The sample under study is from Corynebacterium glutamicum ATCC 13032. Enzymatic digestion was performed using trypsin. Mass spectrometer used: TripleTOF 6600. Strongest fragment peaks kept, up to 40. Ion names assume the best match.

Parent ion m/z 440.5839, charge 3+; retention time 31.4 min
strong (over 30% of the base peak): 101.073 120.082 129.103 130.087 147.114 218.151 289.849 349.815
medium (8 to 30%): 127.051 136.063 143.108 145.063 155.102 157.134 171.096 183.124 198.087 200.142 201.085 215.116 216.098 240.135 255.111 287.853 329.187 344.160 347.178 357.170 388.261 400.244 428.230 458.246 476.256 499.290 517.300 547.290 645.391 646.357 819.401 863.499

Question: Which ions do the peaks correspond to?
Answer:
* 147.114 = y1
* 218.151 = y2
* 388.261 = y4
* 517.300 = y5
* 645.391 = y6
* 863.499 = y8
* 329.187 = b4
* 129.103 = y1-H2O
* 130.087 = y1-NH3
* 200.142 = y2-H2O
* 499.290 = y5-H2O
* 157.134 = a2
* 198.087 = int. AGS-H2O
* 216.098 = int. AGS
* 344.160 = int. AGSQ
* 476.256 = int. AFKE
* 101.073 = Imm-Q
* 120.082 = Imm-F

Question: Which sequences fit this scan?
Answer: LAGSQAFKEAVAK
Conf.: 99%

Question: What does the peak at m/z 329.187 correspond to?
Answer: The ion b4 accounts for m/z 329.187: the first 4 residues (LAGS), charge 1+.